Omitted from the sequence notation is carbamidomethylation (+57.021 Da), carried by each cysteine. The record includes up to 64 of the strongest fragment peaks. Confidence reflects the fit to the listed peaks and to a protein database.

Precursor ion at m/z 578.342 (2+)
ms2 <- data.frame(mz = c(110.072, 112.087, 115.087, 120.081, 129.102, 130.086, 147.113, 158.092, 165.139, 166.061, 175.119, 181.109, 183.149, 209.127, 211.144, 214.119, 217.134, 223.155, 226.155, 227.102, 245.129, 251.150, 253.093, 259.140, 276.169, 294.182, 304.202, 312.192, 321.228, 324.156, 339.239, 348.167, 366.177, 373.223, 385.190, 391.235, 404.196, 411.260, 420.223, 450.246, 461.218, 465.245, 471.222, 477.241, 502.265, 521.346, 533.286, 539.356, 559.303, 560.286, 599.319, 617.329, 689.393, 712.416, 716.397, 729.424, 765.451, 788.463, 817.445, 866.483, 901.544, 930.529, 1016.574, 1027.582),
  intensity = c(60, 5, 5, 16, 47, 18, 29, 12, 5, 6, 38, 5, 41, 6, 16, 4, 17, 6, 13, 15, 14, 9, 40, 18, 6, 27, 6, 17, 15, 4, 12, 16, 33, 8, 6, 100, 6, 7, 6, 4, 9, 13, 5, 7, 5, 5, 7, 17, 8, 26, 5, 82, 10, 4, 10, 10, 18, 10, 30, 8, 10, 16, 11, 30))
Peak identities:
y1 +K: 147.113
y2 +F: 294.182
y3 +P: 391.235
y5 +PE: 617.329
y6 +V: 716.397
y7 +T: 817.445
y8 +I: 930.529
y9 +P: 1027.582
b2 +KP: 226.155
b3 +I: 339.239
b5 +TV: 539.356
b7 +PE: 765.451
y1-H2O: 129.102
y1-NH3: 130.086
y2-H2O: 276.169
y3-H2O: 373.223
y4-H2O: 502.265
y5-H2O: 599.319
b2-NH3: 209.127
b3-H2O: 321.228
b5-H2O: 521.346
internal PI-CO: 183.149
internal PI: 211.144
internal PF-CO: 217.134
internal PE: 227.102
internal PF: 245.129
internal PIT: 312.192
internal PEP: 324.156
internal PITV: 411.260
internal PEPF: 471.222
F immonium: 120.081
Peptide: KPITVPEPFK
Confidence: secure
Molecular formula: C56H90N12O14 | Share of listed intensity explained: 60% | Cleavages seen: 8 of 9 | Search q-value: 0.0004 | Source protein: Targeting protein for Xklp2 (LOC118264619, A0A9R0EH65) | Protein positions: 194-203 | Protein's organism: Spodoptera frugiperda | Residues whose order the peaks leave open: P6-E7

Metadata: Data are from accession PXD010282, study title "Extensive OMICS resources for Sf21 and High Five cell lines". The study covers Spodoptera frugiperda and Trichoplusia ni. Sample conditions: strain: Sf21; material: cells; extract: tryptic peptides, high pH reversed-phase prefractionated; method: MaxQuant Andromeda peak list, HCD FTMS. Proteolysis was carried out with trypsin. Processing: isotope clusters collapsed and converted to charge 1; other peaks left as measured.